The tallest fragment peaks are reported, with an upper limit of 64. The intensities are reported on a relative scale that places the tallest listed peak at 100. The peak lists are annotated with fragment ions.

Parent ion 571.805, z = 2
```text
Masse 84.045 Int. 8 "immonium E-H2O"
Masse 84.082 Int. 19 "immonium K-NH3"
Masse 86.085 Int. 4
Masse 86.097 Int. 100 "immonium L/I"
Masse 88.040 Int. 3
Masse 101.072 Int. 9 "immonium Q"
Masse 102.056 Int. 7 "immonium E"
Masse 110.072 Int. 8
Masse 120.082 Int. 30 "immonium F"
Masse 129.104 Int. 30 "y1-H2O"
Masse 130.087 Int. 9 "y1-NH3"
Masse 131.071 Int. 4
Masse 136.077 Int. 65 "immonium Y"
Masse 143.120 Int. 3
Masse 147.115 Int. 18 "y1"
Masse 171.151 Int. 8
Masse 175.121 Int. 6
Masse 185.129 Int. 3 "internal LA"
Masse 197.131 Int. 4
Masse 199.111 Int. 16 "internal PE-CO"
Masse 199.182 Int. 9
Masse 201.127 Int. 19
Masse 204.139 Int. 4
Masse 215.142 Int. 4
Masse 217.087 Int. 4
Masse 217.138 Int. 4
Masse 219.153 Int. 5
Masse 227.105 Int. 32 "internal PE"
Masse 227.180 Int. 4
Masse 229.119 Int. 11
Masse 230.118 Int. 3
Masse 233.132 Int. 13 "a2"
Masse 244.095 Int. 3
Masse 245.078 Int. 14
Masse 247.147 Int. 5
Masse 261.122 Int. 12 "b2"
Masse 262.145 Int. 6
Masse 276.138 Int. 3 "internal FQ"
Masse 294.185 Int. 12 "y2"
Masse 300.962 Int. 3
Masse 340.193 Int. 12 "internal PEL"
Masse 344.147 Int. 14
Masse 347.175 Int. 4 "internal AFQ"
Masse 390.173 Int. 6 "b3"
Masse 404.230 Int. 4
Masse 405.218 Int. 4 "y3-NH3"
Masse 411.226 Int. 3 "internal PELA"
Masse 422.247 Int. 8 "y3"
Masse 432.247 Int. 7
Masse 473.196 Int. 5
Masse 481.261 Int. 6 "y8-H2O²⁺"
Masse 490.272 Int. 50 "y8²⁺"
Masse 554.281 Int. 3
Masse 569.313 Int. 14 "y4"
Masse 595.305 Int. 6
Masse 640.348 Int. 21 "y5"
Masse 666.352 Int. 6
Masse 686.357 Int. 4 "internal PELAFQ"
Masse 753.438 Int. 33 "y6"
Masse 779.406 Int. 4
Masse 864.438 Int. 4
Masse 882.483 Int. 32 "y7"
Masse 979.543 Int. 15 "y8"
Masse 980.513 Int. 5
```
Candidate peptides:
  YPELAFQFK [0.99]
PTMs: none | Formula: C57H79N11O14 | Calculated monoisotopic mass: 1141.5808 Da | Backbone bonds with an ion: 8 of 8 | Protein match: Protein XRP2 (RP2, O75695) | Protein positions: 152-160 | Cleavage: one end was not made by the enzyme | Residues the ladder does not order: none

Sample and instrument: The sample was sourced from Homo sapiens. The sample: strain: HK-2; material: cells; treatment: sodium oxalate. Protease used: trypsin. The fragmentation method was HCD, and the measurements were made on Q Exactive.